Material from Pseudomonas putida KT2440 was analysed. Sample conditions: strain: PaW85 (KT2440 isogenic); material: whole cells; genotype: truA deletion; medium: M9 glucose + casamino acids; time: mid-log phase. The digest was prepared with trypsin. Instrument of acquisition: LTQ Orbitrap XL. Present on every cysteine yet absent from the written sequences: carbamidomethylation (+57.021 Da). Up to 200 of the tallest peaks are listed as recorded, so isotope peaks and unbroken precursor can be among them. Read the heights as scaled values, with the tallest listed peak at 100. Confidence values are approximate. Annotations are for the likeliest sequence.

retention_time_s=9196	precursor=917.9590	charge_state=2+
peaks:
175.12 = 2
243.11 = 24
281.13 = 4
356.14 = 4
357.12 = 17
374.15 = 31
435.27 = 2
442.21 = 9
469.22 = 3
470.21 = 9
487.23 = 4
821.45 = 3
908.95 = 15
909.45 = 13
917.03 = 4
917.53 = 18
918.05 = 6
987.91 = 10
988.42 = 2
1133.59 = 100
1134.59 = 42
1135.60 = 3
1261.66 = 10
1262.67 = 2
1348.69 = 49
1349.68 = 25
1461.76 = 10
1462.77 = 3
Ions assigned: y1 = 175.12 | b2 = 243.11 | b3-H2O = 356.14 | b3-NH3 = 357.12 | b3 = 374.15 | y3 = 435.27 | b4-H2O = 469.22 | b4-NH3 = 470.21 | b4 = 487.23 | y7 = 821.45 | p-H2O++ = 908.95 | p-H2O++ 13C = 909.45 | y10 = 1133.59 | y10 13C = 1134.59 | y10 13C2 = 1135.60 | y11 = 1261.66 | y11 13C = 1262.67 | y12 = 1348.69 | y12 13C = 1349.68 | y13 = 1461.76 | y13 13C = 1462.77
Suggested sequence: QNMISQPSQASEVIFR
Confidence: 0.99
Modifications: none
Calculated monoisotopic mass: 1833.9043 Da
Precursor error: -0.5 ppm
Matched intensity: 87%
Bonds covered: 8 of 15
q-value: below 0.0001
Protein: Tol-Pal system protein TolB (tolB, P0A173)
Residues: 75-90
Organism: Pseudomonas putida
Residues whose order the peaks leave open: Q1-N2, P7-Q9, A10-V13, I14-F15